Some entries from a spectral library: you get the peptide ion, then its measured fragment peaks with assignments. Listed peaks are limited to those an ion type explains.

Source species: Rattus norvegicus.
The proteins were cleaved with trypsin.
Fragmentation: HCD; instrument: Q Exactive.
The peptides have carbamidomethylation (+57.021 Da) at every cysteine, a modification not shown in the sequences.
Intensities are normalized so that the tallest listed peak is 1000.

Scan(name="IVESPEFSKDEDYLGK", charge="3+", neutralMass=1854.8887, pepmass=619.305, peak_list={1427.655: (102, "y12"), 1201.567: (176, "y10"), 1054.508: (187, "y9"), 967.466: (99, "y8"), 822.375: (133, "y14(2+)"), 757.849: (141, "y13(2+)"), 714.337: (313, "y12(2+)"), 480.282: (147, "y4"), 374.170: (96, "PEF internal"), 317.219: (124, "y3"), 213.160: (348, "b2"), 204.134: (491, "y2"), 185.165: (1000, "a2"), 147.113: (248, "y1")})
Posterior probability: 99%

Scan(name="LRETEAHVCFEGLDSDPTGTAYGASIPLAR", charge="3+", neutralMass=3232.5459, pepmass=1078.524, peak_list={1859.834: (336, "b16"), 1691.823: (182, "y17"), 1657.750: (91, "b14"), 1576.774: (183, "y16"), 1489.756: (157, "y15"), 1374.737: (1000, "y14"), 1372.626: (141, "b11"), 1277.672: (105, "y13"), 1243.585: (105, "b10"), 1176.634: (311, "y12"), 1119.617: (128, "y11"), 1060.498: (303, "y21-H2O(2+)"), 1018.567: (320, "y10"), 947.527: (545, "y9"), 936.486: (512, "b8"), 930.412: (448, "b16(2+)"), 908.493: (106, "a8"), 837.427: (276, "b7"), 829.388: (145, "b14(2+)"), 784.468: (516, "y8"), 700.363: (148, "b6"), 687.870: (136, "y14(2+)"), 687.322: (86, "b11(2+)+i"), 686.821: (86, "b11(2+)"), 656.411: (206, "y6"), 629.318: (181, "b5"), 456.292: (470, "y4"), 419.213: (84, "b7(2+)"), 175.120: (152, "y1")})
Posterior probability: 99%

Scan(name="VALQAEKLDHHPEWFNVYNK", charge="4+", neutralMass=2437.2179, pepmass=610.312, peak_list={1196.576: (1000, "y9"), 970.482: (207, "y7"), 958.483: (272, "b16(2+)"), 784.393: (189, "y6"), 637.330: (366, "y5"), 523.287: (273, "y4"), 424.220: (580, "y3"), 313.186: (424, "ALQ internal"), 261.156: (798, "y2"), 244.130: (268, "y2-NH3"), 171.113: (794, "b2"), 159.092: (323, "Imm-W"), 147.113: (869, "y1"), 143.118: (840, "a2")})
Posterior probability: 99%

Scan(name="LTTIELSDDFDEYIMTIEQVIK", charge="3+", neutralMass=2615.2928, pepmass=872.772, peak_list={1542.684: (70, "b13"), 1524.679: (59, "b13-H2O"), 1379.613: (268, "b12"), 1361.592: (132, "b12-H2O"), 1250.571: (136, "b11"), 1237.671: (150, "y10"), 1135.542: (47, "b10"), 1074.628: (286, "y9"), 988.479: (83, "b9"), 961.538: (1000, "y8"), 943.513: (65, "y8-H2O"), 830.497: (636, "y7"), 729.452: (261, "y6"), 671.396: (94, "b6"), 653.383: (99, "b6-H2O"), 616.368: (347, "y5"), 558.311: (126, "b5"), 540.302: (128, "b5-H2O"), 487.321: (158, "y4"), 472.243: (63, "TIEQ internal"), 445.230: (62, "TTIE internal"), 411.259: (95, "b4-H2O"), 408.139: (60, "DEY internal"), 378.131: (49, "DDF internal"), 371.190: (88, "IEQ internal"), 359.266: (98, "y3"), 357.177: (57, "EQV internal"), 346.178: (53, "IMT internal"), 344.181: (106, "TIE internal"), 328.168: (72, "IMT-H2O internal"), 318.092: (83, "SDD internal"), 316.186: (60, "b3"), 298.176: (273, "b3-H2O"), 260.195: (144, "y2"), 258.107: (67, "EQ internal"), 245.076: (138, "DE internal"), 243.135: (111, "IE internal"), 240.098: (47, "EQ-H2O internal"), 233.097: (68, "MT internal"), 215.138: (187, "b2"), 197.129: (71, "b2-H2O"), 187.145: (223, "a2"), 147.113: (240, "y1")})
Posterior probability: 99%